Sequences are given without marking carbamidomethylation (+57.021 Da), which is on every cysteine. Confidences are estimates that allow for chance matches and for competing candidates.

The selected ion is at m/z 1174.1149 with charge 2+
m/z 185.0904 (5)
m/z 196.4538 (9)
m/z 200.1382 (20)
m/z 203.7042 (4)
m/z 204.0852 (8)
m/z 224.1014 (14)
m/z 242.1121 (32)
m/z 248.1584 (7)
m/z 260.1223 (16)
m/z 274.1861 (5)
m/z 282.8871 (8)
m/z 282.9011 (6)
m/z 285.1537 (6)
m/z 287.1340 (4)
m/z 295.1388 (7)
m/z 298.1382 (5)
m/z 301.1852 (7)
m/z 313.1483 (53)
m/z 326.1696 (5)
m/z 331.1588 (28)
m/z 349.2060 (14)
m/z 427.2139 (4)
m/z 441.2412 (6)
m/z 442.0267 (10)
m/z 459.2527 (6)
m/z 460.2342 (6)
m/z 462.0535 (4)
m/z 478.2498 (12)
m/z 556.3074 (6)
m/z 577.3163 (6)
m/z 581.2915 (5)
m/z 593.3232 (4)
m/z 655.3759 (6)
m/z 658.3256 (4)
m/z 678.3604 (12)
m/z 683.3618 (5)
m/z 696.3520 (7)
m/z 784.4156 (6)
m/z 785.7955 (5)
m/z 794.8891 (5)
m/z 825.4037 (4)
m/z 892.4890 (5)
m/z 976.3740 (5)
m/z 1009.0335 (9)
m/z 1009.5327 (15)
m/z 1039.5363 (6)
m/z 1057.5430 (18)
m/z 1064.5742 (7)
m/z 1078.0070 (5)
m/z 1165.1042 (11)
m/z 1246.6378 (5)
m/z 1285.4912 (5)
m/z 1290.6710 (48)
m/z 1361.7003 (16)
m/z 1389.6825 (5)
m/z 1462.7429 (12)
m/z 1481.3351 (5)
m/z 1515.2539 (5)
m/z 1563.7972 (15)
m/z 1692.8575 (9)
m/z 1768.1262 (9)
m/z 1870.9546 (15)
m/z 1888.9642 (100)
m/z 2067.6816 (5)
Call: GTTAKPVETTAPEATTLTVETTK (prob. 99%)
Chemical formula: C100H171N25O39; Calculated monoisotopic mass: 2346.2166 Da; Protein: VWFD domain-containing protein (A0A671UB16); Position in protein: 1255-1277; Organism: Sparus aurata; Measured neutral mass: 2346.215 Da; Stretches of unproven order: G1-T3, P12-E13, A14-T15, T16-L17, T22-K23
Fragment assignments: 1888.96 = y18, 313.15 = b4-H2O, 1290.67 = y12, 242.11 = b3-H2O, 331.16 = b4, 200.14 = int(AK), 1057.54 = b11, 1361.70 = y13, 260.12 = b3, 1870.95 = y18-H2O, 1563.80 = y15, 1009.53 = y19^2+ isotope, 349.21 = y3, 478.25 = y4, 1462.74 = y14, 678.36 = y6, 1165.10 = precursor-H2O^2+, 1009.03 = y19^2+, 1692.86 = y16, 248.16 = y2, 1064.57 = y10, 301.19 = int(TAK), 784.42 = b8, 459.25 = b5, 441.24 = b5-H2O, 1039.54 = b11-H2O, 556.31 = b6, 577.32 = y5, 655.38 = b7, 460.23 = y4-H2O, 892.49 = y8, 298.14 = int(APE), 326.17 = int(PVE), 427.21 = int(PVET)

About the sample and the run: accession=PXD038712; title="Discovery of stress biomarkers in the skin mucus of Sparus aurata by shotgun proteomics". The sample was prepared from Sparus aurata. Recorded for this sample: material: skin mucus; treatment: hypoxia. The peptides result from digestion with trypsin. The instrument used was Q Exactive.